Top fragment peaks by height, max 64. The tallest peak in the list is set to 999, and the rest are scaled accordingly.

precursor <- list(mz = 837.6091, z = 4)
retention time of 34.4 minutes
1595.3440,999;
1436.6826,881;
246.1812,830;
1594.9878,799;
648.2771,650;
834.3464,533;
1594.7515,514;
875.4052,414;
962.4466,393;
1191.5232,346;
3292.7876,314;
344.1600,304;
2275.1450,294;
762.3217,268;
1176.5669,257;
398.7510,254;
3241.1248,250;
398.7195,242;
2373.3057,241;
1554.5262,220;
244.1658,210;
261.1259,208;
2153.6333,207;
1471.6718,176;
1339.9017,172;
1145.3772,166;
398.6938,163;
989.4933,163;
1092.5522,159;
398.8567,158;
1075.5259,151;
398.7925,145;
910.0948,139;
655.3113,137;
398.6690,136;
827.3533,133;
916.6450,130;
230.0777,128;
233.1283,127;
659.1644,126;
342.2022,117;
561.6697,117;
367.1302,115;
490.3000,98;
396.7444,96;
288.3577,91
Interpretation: VEIM[+15.9949]NEM[+15.9949]KSDDDNDDQPYTIKDENDDVK (0.90)
Theoretical neutral mass: 3346.3977 Da | Explained intensity: 25% | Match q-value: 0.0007 | Order not fixed by the main ion series: V1-I3, M4-Q16, P17-Y18, D22-D26, V27-K28
Ions assigned:
  1436.6826 y12
  246.1812 y2
  834.3464 y7
  962.4466 y8
  1176.5669 y10
  1075.5259 y9
  342.2022 b3

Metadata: Sampled organism(s): Schistosoma mansoni. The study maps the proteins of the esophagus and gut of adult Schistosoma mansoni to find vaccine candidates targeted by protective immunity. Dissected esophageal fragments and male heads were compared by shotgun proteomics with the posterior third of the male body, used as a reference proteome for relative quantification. The sample: material: esophageal fragment; time: adult, 45 days after mouse infection. Enzymatic digestion was performed using trypsin.